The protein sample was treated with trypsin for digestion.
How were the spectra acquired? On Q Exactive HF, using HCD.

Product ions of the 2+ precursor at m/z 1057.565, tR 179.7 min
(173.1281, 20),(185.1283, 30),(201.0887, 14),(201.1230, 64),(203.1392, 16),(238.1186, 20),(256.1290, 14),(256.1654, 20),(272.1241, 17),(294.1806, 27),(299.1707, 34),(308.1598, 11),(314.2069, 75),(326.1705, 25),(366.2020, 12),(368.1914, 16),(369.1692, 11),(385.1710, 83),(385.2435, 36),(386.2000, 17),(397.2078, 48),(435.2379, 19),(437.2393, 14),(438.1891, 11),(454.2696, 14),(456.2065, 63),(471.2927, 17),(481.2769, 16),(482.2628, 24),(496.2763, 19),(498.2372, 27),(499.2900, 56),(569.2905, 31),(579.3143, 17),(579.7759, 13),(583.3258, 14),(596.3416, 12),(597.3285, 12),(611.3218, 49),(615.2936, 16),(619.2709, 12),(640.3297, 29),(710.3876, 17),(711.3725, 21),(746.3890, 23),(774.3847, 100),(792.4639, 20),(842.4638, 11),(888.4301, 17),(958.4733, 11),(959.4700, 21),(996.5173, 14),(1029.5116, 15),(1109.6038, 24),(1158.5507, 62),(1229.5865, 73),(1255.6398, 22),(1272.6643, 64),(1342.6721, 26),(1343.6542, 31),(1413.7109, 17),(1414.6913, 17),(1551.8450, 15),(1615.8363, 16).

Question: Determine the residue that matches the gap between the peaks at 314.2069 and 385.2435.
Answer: A difference of 71.0366 is observed; it matches alanine (A), residue mass 71.0371.

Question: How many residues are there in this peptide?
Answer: Residues: 21.

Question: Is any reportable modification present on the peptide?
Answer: Yes, record oxidation on M10.

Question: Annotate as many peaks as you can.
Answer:
* 173.1281 = a2
* 185.1283 = y2-H2O
* 201.1230 = b2
* 203.1392 = y2
* 238.1186 = int PSA-H2O
* 256.1290 = int PSA
* 256.1654 = y3-H2O
* 272.1241 = int AEA
* 294.1806 = int PPV
* 299.1707 = int IAN
* 314.2069 = b3
* 385.1710 = int PSAE
* 385.2435 = b4
* 456.2065 = int PSAEA
* 471.2927 = a5
* 481.2769 = b5-H2O
* 482.2628 = b5-NH3
* 498.2372 = int PPVGM[+15.9949]
* 499.2900 = b5
* 569.2905 = int PSAEAL
* 579.3143 = b6-NH3
* 596.3416 = b6
* 611.3218 = int PPVGM[+15.9949]I
* 792.4639 = b8
* 842.4638 = y9
* 996.5173 = b10
* 1109.6038 = b11
* 1255.6398 = b12-NH3
* 1272.6643 = b12
* 1551.8450 = y16-CH4SO
* 1615.8363 = y16

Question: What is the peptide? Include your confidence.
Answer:
#1 SLIANPPVGM[+15.9949]IYPSAEALAAL [very strong]

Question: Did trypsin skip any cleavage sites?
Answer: Missed sites: 0.

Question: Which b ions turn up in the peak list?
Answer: b2, b3, b4, b5, b6, b8, b10, b11 and b12.

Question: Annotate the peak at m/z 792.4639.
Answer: Ion: b8. m/z: 792.4639. Corresponds to the first 8 residues (SLIANPPV), charge 1+.